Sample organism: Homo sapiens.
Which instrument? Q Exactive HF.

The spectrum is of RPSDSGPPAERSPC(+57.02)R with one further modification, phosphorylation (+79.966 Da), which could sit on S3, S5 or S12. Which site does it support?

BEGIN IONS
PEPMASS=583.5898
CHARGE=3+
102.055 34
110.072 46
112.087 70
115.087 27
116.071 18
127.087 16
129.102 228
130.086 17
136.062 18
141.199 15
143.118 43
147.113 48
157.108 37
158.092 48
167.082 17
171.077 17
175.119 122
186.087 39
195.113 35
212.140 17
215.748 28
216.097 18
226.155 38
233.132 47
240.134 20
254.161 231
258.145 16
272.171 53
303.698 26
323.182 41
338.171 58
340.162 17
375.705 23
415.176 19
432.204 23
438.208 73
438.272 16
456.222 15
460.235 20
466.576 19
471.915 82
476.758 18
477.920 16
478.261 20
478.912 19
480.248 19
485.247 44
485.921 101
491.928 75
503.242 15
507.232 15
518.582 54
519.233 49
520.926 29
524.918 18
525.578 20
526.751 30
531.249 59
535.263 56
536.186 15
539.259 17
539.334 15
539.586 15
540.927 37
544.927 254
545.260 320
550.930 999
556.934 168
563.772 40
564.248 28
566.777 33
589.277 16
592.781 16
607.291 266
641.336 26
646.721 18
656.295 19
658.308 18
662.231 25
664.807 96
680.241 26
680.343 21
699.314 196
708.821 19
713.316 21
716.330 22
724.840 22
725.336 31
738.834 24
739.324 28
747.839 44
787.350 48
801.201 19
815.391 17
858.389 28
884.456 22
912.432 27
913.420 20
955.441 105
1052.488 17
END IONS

With the modification on S3 there is a fit to b4 at 536.186, y11++ at 607.291 and y12++ at 664.807; with it on S5 there is not. Agreement with y5++ at 338.171, y11++ at 607.291 and y12++ at 664.807 is found for S3 but not for S12. The site turns out to be S3: RPS(+79.97)DSGPPAERSPC(+57.02)R.

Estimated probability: 99%
Marked peaks: E immonium (102.055), R-NH3 immonium (112.087), y1-H2O (157.108), y1-NH3 (158.092), y1 (175.119), internal PP (195.113), b2 (254.161), b3-H3PO4 (323.182), y5++ (338.171), b7-H3PO4++ (340.162), y3-NH3 (415.176), y3 (432.204), y7++ (438.208), y4 (519.233), y9-NH3++ (526.751), y9++ (535.263), b4 (536.186), parent-H3PO4+++ (550.930), y10++ (563.772), b11-H3PO4++ (566.777), y11++ (607.291), y12-NH3++ (656.295), y5-NH3 (658.308), b6-H2O (662.231), y12++ (664.807), b6 (680.241), b14-H3PO4++ (738.834), b14-H3PO4++ 13C (739.324), y14-H3PO4++ (747.839), y6-NH3 (787.350), y7-NH3 (858.389), y8-NH3 (955.441), y9-NH3 (1052.488)